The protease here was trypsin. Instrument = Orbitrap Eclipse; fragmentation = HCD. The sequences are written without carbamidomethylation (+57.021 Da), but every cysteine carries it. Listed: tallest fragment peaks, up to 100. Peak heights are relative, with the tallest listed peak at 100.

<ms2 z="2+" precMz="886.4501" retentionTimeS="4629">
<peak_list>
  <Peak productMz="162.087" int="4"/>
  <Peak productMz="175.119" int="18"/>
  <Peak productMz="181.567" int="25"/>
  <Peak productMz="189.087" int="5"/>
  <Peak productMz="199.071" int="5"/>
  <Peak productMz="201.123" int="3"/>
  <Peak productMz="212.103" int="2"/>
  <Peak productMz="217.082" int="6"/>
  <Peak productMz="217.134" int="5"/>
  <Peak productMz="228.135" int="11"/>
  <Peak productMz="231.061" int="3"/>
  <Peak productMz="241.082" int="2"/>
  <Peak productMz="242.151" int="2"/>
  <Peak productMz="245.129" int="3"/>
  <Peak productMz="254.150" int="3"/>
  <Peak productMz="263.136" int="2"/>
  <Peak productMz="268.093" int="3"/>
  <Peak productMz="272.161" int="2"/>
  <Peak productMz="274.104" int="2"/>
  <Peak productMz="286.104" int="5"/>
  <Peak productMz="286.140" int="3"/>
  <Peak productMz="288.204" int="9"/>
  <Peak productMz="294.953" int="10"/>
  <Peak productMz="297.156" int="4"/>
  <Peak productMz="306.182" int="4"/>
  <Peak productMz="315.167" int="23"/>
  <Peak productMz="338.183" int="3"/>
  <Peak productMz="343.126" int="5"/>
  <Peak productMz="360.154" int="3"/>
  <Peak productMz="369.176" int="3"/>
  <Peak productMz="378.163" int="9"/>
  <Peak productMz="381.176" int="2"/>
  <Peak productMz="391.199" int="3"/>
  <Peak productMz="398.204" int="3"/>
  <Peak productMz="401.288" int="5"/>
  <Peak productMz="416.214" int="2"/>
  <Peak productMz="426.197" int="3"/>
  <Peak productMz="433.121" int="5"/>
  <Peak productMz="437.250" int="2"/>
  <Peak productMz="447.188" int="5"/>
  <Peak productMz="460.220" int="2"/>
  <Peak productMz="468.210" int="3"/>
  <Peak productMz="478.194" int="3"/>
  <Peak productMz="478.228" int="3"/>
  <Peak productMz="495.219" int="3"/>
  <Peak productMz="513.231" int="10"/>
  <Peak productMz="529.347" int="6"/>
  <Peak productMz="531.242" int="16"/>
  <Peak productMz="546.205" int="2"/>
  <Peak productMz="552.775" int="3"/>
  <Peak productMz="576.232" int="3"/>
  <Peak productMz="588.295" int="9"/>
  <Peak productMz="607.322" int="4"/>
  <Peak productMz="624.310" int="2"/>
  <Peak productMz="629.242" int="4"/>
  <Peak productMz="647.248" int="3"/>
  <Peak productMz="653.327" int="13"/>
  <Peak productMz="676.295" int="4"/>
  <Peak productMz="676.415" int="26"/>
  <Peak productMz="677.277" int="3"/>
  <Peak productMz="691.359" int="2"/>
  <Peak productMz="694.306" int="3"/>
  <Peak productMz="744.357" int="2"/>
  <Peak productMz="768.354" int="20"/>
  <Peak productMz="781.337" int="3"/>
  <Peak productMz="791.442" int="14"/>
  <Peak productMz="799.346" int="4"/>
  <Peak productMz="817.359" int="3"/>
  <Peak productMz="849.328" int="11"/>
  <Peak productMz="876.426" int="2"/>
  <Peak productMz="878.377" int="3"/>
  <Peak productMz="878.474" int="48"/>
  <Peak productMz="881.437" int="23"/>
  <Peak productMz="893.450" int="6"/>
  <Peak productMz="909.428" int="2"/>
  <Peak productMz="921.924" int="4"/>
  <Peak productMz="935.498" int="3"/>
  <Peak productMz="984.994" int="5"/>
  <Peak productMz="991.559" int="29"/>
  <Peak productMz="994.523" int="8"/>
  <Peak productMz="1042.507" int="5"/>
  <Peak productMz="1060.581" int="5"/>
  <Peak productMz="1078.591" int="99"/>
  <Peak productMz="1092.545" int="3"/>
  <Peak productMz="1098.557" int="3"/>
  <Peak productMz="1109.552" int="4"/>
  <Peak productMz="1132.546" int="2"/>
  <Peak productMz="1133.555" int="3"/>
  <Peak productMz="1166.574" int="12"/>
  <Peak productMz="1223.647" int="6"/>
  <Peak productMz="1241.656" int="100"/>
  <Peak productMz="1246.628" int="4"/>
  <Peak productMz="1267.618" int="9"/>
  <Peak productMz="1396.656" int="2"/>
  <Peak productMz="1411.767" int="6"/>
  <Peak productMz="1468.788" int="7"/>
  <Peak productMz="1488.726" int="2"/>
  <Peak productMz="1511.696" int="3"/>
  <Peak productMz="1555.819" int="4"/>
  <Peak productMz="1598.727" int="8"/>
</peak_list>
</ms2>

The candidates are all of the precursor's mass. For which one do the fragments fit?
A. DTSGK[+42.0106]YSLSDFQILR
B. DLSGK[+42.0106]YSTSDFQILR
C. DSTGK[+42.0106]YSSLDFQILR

A, DTSGK[+42.0106]YSLSDFQILR. Counting the matched b and y ions gives 17 for A, 7 for B and 14 for C.

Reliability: secure, 99%
Peak identities:
1241.656  y10+
1078.591  y9+
878.474  y7+
991.559  y8+
676.415  y5+
315.167  int. SGK[+42.0106]
175.119  y1+
531.242  b5+
791.442  y6+
228.135  int. GK[+42.0106]
513.231  b5-H2O+
288.204  y2+
1468.788  y12+
529.347  y4+
1411.767  y11+
217.082  b2+
1223.647  y10-H2O+
189.087  a2+
286.104  b3-H2O+
1060.581  y9-H2O+
401.288  y3+
199.071  b2-H2O+
343.126  b4-H2O+
297.156  int. SGK[+42.0106]-H2O
1555.819  y13+
676.295  b6-H2O+
781.337  b7+
201.123  int. SL
677.277  b6-NH3+
694.306  b6+
478.228  int. SGK[+42.0106]Y
478.194  int. SDFQ
391.199  int. GK[+42.0106]Y
242.151  int. QI
416.214  int. TSGK[+42.0106]